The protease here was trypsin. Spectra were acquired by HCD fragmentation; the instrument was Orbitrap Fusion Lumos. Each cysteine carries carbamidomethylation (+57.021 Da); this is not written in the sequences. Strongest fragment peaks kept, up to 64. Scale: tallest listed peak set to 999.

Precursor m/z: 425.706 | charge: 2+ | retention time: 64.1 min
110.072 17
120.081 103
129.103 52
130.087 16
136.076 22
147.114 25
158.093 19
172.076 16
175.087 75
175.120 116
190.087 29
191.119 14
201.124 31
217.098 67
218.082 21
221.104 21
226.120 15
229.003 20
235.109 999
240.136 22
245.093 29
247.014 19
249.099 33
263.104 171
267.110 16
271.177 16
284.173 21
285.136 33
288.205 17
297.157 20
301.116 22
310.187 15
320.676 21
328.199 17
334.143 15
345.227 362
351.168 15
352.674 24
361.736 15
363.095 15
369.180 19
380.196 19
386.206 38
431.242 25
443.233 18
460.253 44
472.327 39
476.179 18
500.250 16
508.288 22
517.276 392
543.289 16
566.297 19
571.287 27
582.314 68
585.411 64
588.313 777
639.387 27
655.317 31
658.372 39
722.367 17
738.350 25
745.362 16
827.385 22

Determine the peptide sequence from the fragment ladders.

Precursor m/z 425.706, charge 2+, neutral mass 849.397 Da.

y fragments, read from the C-terminus, starting with one water and one proton (19.018):
y1 175.120: +156.102 = R
y2 288.205: +113.085 = L/I
y3 345.227: +57.022 = G
y4 460.253: +115.026 = D
y5 517.276: +57.023 = G
y6 588.313: +71.037 = A
From the last y ion to the whole peptide (MH+): 262.09 = possibly D + F, or M + M (order not shown)

b series (read from the N-terminus; start 1.007, a proton):
b2 263.104: +262.097 = possibly D + F, or M + M (order not shown)
b3 334.143: +71.039 = A

Reading, N- to C-terminus: (262.097 Da)AGDGLR (unresolved stretches are given as masses). Leu and Ile weigh the same, so both are written L.

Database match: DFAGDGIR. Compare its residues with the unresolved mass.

- DF: calculated 262.095, observed 262.097
Calculated mass 849.398 Da; observed 849.397 Da.

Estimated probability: 0.99
Fragment matches: 120.081: imm(F) | 158.093: y1-NH3 | 175.120: y1 | 235.109: a2 | 245.093: b2-H2O | 263.104: b2 | 271.177: y2-NH3 | 288.205: y2 | 301.116: AGDG internal | 328.199: y3-NH3 | 334.143: b3 | 345.227: y3 | 460.253: y4 | 500.250: y5-NH3 | 517.276: y5 | 571.287: y6-NH3 | 588.313: y6